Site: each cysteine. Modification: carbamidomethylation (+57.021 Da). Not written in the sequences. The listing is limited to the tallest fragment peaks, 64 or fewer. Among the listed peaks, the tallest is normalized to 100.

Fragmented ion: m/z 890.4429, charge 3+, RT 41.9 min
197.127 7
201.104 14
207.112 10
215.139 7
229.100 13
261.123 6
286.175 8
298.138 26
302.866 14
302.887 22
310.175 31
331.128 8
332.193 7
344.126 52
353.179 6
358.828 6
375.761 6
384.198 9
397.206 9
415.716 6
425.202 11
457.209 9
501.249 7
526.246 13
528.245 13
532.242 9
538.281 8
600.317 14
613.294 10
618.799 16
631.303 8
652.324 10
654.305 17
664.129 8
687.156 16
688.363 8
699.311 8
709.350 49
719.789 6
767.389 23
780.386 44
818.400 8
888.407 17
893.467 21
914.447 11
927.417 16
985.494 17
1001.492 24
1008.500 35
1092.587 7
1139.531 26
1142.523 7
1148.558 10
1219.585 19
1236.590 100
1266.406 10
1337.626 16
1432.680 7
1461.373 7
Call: FSPAEVEQLFALTPMDLAGNIDYK - 0.99
Formula: C122H185N27O38S
Precursor error: -1.0 ppm
Explained intensity: 72%
Bonds covered: 17 of 23
Organism: Mus musculus
Measured neutral mass: 2668.307 Da
Order taken from the database: F1-E5, E7-Q8, Y23-K24
Fragment annotation:
mz,ion
1236.590,y11
344.126,internal PMD
709.350,y6
780.386,y7
1008.500,y9
310.175,y2
298.138,internal PAE
1139.531,y10
1001.492,b9
893.467,y8
1219.585,b11
654.305,internal PAEVEQ
888.407,b8
1337.626,y12
618.799,y11^2+
201.104,internal PM-28
526.246,internal PAEVE
229.100,internal PM
528.245,internal PMDLA
425.202,y3
652.324,y5
613.294,b6-18
1148.558,b10
207.112,a2
532.242,b5
397.206,internal PAEV
457.209,internal PMDL
631.303,b6
286.175,internal ALT
538.281,y4
332.193,internal LFA
197.127,internal LT-18
215.139,internal LT

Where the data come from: Taxonomy: Mus musculus. Sample details: treatment: anti-DBT antibody pull-down. Digestion protease: trypsin. Run on Q Exactive, fragmented with HCD.